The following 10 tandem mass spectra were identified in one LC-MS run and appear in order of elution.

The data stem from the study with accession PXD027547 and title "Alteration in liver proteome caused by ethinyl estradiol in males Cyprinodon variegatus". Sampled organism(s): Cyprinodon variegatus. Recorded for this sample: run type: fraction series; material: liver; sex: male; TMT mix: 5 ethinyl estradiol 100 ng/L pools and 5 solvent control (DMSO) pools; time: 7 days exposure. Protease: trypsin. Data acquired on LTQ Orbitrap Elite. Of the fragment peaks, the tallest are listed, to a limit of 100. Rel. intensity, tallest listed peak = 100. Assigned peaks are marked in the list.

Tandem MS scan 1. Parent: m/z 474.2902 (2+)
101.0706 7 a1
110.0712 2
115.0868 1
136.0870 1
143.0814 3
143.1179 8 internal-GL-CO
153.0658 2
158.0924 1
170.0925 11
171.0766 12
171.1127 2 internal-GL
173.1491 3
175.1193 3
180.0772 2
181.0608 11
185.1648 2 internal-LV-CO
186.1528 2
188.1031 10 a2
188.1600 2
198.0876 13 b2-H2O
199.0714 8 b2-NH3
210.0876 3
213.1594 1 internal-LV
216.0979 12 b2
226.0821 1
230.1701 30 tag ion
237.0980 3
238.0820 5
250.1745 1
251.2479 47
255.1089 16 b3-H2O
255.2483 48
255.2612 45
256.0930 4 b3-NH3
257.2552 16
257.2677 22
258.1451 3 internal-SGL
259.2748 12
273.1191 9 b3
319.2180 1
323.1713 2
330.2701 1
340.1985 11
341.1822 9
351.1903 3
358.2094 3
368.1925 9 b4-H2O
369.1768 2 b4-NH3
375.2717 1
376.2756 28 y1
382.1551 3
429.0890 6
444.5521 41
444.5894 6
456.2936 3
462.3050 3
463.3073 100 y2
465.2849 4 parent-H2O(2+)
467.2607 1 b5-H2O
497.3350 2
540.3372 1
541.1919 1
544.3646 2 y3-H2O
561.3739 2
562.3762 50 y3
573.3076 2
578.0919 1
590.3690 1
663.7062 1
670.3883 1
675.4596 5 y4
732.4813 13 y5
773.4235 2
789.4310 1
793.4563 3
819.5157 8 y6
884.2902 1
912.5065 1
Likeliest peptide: QSGLVSK[TMT6plex] - 99%
Mass error: +0.9 ppm | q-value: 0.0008 | Residues the ladder does not order: none

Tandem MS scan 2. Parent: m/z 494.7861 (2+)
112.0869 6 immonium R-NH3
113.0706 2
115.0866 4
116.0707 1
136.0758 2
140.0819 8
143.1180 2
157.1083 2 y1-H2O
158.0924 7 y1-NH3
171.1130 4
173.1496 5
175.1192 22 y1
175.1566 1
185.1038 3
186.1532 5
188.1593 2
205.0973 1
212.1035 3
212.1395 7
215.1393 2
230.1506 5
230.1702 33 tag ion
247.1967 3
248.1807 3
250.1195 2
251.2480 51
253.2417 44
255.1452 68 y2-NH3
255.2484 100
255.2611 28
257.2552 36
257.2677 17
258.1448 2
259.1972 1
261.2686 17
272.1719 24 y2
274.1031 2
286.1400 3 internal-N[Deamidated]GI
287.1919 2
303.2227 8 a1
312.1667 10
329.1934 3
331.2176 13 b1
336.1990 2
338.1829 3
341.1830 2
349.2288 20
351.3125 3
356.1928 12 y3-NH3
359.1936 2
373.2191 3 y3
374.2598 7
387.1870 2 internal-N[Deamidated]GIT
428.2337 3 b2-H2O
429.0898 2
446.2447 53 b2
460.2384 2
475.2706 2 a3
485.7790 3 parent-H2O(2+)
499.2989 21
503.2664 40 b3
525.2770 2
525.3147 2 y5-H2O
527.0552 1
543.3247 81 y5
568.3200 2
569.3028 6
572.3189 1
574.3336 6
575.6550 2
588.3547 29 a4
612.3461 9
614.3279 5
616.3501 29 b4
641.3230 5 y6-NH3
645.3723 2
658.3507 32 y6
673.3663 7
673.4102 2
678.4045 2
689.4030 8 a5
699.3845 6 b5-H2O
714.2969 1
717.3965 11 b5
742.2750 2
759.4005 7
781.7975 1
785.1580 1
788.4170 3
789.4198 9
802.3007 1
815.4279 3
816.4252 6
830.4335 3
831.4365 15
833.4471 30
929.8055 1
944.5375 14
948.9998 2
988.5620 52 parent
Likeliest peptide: [TMT6plex]-TN[Deamidated]GITPR - 99%
Mass error: +2.5 ppm | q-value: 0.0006 | Residues the ladder does not order: none

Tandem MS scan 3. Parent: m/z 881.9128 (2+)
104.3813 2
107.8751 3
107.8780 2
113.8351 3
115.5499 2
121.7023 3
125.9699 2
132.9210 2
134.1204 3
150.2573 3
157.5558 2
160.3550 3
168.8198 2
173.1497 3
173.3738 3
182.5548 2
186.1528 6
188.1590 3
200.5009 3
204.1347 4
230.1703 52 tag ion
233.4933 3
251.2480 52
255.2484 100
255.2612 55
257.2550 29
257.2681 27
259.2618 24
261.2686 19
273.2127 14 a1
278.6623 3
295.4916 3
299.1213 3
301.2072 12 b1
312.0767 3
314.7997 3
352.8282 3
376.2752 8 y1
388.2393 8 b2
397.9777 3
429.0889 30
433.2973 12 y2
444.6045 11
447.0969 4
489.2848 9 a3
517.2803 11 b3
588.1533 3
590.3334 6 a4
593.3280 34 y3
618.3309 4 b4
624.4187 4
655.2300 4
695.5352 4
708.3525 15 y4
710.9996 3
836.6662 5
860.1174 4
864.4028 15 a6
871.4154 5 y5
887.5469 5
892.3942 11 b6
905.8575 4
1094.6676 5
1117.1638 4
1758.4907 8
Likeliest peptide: [TMT6plex]-ASETNC[Carbamidomethyl]YN[Deamidated]C[Carbamidomethyl]GK[TMT6plex] - 90%
Mass error: +2.4 ppm | Residues the ladder does not order: N5-C6

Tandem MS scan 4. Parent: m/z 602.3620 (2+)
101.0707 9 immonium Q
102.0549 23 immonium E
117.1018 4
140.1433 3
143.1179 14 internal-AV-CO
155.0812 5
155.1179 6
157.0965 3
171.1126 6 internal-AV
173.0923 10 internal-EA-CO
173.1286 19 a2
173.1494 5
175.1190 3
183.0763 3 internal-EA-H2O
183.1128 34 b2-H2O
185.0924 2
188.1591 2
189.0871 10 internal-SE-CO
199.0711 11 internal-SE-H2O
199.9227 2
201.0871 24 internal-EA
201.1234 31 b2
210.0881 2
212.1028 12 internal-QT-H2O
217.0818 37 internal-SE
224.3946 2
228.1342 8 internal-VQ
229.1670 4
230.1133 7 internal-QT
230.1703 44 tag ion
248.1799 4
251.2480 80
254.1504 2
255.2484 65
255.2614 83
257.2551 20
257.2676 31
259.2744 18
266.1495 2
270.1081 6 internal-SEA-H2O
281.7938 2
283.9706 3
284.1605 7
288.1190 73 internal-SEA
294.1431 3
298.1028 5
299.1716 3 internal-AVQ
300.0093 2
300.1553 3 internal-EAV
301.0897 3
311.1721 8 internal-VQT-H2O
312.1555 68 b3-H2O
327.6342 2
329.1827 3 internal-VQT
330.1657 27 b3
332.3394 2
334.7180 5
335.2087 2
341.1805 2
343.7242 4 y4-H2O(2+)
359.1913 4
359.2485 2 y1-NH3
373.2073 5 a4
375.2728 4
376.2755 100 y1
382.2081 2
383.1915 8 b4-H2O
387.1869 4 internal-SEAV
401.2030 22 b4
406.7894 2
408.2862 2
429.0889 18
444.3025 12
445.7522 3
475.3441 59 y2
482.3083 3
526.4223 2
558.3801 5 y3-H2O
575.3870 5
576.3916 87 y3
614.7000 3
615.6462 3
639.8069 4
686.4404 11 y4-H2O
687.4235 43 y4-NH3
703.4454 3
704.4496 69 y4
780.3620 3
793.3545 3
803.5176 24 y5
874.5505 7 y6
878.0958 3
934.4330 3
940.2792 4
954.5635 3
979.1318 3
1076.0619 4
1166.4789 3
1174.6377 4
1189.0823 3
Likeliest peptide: LSEAVQTVK[TMT6plex] - 99%
Mass error: +1.7 ppm | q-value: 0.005 | Residues the ladder does not order: L1-S2

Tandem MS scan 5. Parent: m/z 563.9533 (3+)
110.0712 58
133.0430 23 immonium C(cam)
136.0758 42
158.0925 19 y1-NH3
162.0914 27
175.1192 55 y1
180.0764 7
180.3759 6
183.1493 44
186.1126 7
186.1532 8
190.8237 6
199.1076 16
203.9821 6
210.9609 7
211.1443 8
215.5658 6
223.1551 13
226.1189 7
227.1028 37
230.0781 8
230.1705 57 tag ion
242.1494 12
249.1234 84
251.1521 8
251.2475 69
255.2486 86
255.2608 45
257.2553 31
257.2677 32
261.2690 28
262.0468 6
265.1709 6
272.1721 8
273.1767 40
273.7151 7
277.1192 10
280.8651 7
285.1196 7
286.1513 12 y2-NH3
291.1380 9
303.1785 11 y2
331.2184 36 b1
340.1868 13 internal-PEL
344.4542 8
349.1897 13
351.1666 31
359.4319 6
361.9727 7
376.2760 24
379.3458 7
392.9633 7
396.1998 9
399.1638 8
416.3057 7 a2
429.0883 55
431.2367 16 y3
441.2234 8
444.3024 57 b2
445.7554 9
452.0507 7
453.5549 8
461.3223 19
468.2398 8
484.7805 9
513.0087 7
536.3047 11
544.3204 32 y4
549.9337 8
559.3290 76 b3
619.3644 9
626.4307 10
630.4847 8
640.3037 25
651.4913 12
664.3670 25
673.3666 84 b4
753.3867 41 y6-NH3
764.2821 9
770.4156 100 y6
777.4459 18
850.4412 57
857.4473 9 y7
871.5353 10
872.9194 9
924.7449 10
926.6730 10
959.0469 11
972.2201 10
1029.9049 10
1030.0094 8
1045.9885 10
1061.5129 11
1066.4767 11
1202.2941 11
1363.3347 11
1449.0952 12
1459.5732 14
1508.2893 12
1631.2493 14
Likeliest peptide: [TMT6plex]-TLN[Deamidated]NC[Carbamidomethyl]SPELQQR - 90%
Mass error: +1.5 ppm | Residues the ladder does not order: P7-E8

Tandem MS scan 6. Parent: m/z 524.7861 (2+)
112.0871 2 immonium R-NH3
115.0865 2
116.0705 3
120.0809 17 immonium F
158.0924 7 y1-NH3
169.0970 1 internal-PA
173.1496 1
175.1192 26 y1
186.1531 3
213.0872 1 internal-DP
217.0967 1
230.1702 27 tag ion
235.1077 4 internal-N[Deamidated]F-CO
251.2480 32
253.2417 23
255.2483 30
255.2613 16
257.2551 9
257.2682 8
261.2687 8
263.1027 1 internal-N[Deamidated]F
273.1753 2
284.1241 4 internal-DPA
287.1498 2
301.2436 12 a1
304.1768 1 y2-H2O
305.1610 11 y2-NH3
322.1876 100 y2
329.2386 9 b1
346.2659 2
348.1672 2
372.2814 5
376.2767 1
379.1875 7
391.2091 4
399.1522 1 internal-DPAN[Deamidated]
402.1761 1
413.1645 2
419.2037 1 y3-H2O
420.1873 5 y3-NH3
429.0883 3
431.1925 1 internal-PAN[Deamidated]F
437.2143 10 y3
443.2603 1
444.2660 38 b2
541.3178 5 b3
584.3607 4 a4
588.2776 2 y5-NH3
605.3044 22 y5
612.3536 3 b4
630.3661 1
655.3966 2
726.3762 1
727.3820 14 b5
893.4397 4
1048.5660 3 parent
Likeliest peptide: [TMT6plex]-VDPAN[Deamidated]FR - 99%
Mass error: +2.3 ppm | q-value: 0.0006 | Residues the ladder does not order: none

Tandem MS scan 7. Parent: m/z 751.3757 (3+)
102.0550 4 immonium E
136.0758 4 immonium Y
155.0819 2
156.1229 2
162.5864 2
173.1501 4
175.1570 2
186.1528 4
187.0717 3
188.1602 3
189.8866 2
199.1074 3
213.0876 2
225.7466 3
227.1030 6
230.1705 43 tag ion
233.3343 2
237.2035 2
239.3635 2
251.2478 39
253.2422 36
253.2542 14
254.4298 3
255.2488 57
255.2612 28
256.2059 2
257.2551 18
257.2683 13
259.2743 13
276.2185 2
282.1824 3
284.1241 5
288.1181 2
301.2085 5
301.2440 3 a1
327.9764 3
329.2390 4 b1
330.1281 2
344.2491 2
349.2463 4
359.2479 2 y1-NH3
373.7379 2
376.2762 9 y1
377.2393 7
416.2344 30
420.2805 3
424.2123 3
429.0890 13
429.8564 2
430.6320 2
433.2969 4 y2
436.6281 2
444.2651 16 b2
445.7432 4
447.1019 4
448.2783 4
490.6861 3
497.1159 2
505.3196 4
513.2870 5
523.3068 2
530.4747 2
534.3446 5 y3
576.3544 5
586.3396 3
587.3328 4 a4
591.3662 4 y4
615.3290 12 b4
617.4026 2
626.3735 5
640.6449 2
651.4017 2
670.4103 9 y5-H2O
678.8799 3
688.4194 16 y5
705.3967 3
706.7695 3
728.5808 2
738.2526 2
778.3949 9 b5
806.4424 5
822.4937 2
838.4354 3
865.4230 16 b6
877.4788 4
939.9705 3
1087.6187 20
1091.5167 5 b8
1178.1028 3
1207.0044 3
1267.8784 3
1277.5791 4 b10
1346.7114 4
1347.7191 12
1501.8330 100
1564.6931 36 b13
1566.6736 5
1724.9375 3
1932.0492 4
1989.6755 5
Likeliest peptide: [TMT6plex]-VN[Deamidated]GNYSPEGETGEPGTGK[TMT6plex] - 99%
Mass error: +1.9 ppm | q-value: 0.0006 | Residues the ladder does not order: G3-N4, P7-E8, G9-E10, T11-E13

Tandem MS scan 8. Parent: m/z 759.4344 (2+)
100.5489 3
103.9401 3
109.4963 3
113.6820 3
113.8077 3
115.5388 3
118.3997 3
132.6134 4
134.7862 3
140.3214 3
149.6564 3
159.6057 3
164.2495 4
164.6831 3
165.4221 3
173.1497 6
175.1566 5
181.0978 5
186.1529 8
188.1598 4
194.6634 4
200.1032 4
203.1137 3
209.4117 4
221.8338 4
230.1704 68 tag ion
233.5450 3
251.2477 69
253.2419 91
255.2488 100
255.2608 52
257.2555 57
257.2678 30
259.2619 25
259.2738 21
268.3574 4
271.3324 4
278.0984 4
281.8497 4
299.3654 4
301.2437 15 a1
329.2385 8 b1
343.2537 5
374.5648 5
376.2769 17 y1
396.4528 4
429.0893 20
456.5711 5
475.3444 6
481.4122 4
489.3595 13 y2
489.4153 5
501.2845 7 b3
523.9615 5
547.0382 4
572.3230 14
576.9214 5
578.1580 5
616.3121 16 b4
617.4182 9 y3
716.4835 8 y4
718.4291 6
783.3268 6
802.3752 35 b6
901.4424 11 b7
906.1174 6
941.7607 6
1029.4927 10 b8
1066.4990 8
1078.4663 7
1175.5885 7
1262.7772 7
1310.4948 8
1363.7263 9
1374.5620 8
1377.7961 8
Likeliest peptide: [TMT6plex]-VGDN[Deamidated]ADVQIK[TMT6plex] - 99%
Mass error: +2.6 ppm | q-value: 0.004 | Residues the ladder does not order: G2-D3, A5-D6

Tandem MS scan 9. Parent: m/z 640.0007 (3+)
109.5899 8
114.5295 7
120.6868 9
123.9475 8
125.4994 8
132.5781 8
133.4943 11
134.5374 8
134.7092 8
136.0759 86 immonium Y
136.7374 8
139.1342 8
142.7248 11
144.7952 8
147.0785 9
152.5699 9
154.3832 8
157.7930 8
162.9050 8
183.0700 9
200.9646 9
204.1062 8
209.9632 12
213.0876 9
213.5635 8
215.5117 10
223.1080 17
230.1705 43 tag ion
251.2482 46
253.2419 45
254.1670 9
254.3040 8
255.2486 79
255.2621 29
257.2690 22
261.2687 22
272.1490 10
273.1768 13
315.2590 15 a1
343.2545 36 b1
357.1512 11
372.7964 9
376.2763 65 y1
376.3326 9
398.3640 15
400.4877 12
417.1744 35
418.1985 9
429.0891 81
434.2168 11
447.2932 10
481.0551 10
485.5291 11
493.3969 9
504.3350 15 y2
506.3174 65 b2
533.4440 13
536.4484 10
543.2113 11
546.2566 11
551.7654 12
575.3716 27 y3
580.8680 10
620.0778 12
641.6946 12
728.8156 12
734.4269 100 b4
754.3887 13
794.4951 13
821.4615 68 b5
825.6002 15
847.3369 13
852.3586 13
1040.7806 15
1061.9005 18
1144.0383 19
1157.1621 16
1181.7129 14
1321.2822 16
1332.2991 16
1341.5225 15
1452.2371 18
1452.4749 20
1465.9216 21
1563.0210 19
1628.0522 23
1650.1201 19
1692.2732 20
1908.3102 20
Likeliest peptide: [TMT6plex]-LYIDSYEN[Deamidated]DAQK[TMT6plex] - 90%
Mass error: +1.5 ppm | Residues the ladder does not order: I3-D4, Y6-D9

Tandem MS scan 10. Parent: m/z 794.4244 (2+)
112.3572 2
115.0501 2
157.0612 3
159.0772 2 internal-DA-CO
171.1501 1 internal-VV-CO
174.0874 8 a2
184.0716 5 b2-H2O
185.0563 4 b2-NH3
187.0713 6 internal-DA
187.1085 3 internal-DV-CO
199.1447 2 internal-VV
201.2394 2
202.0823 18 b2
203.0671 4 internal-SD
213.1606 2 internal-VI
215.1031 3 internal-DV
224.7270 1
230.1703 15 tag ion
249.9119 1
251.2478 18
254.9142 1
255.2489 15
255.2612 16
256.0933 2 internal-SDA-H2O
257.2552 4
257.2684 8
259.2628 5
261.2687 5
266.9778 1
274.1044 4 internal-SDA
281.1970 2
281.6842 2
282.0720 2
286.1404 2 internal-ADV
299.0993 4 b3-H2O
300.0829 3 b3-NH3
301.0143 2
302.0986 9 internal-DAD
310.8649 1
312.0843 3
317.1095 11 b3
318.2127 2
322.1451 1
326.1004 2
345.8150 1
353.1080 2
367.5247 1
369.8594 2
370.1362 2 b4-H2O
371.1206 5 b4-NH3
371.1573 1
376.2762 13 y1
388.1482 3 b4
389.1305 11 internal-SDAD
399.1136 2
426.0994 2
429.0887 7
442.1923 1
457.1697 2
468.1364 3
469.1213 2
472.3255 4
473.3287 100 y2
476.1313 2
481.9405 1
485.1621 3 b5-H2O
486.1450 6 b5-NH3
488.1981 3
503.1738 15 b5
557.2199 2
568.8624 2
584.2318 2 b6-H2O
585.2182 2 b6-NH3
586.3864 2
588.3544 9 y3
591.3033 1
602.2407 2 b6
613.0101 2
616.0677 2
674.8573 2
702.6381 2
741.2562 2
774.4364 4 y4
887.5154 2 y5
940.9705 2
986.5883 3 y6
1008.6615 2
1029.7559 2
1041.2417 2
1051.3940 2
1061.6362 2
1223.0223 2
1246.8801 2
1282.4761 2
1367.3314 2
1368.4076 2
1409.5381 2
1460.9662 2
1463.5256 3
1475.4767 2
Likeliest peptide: NSDADVVIWDPK[TMT6plex] - 90%
Mass error: +12.5 ppm | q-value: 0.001 | Residues the ladder does not order: N1-S2